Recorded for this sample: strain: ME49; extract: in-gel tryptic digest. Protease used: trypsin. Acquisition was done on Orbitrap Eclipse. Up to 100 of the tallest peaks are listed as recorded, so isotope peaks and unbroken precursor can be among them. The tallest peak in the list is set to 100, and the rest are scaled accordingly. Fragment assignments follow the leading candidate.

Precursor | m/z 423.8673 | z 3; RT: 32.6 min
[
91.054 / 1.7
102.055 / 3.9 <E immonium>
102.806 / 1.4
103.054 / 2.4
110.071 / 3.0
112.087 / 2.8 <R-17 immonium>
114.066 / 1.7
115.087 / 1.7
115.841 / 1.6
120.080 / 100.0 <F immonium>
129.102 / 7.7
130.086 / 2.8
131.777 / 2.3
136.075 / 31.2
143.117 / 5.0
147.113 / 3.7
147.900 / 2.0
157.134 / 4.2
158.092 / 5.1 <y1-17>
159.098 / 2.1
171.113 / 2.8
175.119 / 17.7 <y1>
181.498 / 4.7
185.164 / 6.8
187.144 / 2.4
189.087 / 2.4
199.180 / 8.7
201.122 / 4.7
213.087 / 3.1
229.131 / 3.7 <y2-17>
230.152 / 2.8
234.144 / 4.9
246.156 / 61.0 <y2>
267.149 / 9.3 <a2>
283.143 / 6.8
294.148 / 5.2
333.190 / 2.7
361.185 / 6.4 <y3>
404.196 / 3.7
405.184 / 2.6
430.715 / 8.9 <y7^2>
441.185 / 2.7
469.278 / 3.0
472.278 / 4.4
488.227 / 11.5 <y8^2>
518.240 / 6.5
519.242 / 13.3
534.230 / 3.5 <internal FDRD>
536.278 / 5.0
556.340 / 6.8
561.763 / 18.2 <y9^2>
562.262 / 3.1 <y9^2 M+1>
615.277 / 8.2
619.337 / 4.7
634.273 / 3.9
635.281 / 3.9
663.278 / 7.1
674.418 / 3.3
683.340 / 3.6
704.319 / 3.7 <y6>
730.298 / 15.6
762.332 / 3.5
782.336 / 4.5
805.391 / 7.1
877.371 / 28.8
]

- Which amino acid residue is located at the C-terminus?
  Arginine, R.

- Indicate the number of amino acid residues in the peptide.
  Length: 10 residues.

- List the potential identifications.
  {"FFDRDEVDAR": "99%"}

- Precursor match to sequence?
  Taking 423.8668 as the calculated m/z, the error equals +1.2 ppm.

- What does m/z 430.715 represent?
  The annotation at m/z 430.715 is y7^2, which stands for the last 7 residues (RDEVDAR), charge 2+.

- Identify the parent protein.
  KOW motif domain-containing protein (TGME49_233000, S8GAM4), residues 403 to 412.

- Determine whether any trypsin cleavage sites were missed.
  1 found, after R4.